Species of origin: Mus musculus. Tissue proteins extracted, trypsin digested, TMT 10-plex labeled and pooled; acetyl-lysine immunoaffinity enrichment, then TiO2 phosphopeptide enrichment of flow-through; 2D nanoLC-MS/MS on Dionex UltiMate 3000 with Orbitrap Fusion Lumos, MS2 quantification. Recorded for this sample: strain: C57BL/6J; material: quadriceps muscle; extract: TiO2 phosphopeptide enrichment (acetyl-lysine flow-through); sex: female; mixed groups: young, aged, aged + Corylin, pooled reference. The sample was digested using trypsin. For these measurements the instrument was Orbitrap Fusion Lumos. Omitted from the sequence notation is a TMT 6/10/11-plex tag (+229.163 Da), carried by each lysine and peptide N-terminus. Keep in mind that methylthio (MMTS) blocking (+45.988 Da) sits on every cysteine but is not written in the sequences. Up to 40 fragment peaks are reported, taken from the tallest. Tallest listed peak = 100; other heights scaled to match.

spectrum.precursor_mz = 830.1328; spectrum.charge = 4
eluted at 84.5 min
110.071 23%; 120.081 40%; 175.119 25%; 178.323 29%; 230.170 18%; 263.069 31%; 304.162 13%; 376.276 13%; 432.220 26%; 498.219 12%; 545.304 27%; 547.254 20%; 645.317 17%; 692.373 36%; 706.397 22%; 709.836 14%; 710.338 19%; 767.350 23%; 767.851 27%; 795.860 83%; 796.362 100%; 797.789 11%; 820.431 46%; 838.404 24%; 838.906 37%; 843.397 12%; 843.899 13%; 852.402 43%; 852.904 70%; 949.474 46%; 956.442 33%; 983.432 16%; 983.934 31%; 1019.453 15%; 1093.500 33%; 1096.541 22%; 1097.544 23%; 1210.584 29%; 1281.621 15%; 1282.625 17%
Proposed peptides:
1. FTLDCTHPVEDGIM[Oxidation]DAANFEQFLQER	99%
Modifications: oxidation on M14; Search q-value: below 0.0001; Species: Mus musculus; Observed mass: 3316.502 Da; Residues the ladder does not order: F1-D4, C5-T6, P8-V9, M14-D15
Labelled peaks:
- imm H, 110.071
- imm F, 120.081
- y(1), 175.119
- cleaved tag, 230.170
- internal-M[Oxidation]D, 263.069
- y(2), 304.162
- y(3), 432.220
- internal-PVEDG, 498.219
- y(4), 545.304
- b(7)(2+), 547.254
- b(9)(2+), 645.317
- y(5), 692.373
- b(4), 706.397
- b(10)(2+), 709.836
- b(10)(2+) M+1, 710.338
- b(11)(2+), 767.350
- b(11)(2+) M+1, 767.851
- b(12)(2+), 795.860
- b(12)(2+) M+1, 796.362
- y(6), 820.431
- b(13)-H2O(2+), 843.397
- b(13)-H2O(2+) M+1, 843.899
- b(13)(2+), 852.402
- b(13)(2+) M+1, 852.904
- y(7), 949.474
- b(6), 956.442
- b(15)(2+), 983.432
- b(15)(2+) M+1, 983.934
- b(7), 1093.500
- y(8), 1096.541
- y(8) M+1, 1097.544
- y(9), 1210.584
- y(10), 1281.621
- y(10) M+1, 1282.625